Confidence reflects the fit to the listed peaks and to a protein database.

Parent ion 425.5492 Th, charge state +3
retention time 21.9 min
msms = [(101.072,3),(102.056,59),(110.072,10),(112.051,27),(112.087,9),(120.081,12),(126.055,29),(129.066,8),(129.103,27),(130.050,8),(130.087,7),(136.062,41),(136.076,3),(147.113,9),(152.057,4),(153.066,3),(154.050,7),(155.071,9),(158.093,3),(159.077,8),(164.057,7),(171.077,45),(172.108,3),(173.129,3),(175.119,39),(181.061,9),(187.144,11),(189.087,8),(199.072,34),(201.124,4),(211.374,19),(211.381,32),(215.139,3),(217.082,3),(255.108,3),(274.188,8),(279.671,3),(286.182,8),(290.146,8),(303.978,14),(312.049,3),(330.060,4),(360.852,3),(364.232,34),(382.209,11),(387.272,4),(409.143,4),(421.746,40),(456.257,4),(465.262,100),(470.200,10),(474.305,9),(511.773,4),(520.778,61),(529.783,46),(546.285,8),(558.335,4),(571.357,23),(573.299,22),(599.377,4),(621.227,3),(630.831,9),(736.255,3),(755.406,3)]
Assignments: y1 175.119, y2 274.188, y3 387.272, y4 474.305, y5 571.357, y5²⁺ 286.182, y6²⁺ 364.232, y7²⁺ 421.746, y8²⁺ 465.262, y9²⁺ 529.783, y10²⁺ 573.299, b2 217.082, y1-NH3 158.093, y8-H2O²⁺ 456.257, y9-H2O²⁺ 520.778, b2-H2O 199.072, a1 102.056, a2 189.087, int(SL-CO) 173.129, int(SL) 201.124, imm(R-NH3) 112.087
Shortlist:
- ESESDRPSLVR (firm)
Modifications: none; Molecular formula: C51H87N17O21; Explained intensity: 54%; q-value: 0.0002

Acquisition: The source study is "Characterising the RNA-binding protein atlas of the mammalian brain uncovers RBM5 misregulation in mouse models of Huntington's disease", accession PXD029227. The origin of the sample is Mus musculus. The study develops brain-pCLAP, a UV cross-linking and oligo(dT) pull-down workflow that identifies RNA-binding proteins and their RNA-binding regions in mouse brain. In these runs, one hemisphere of each wild-type mouse brain was UV cross-linked and the other was left un-cross-linked as background control. Four mice were used. The protein sample was treated with trypsin for digestion. Fragmented by HCD.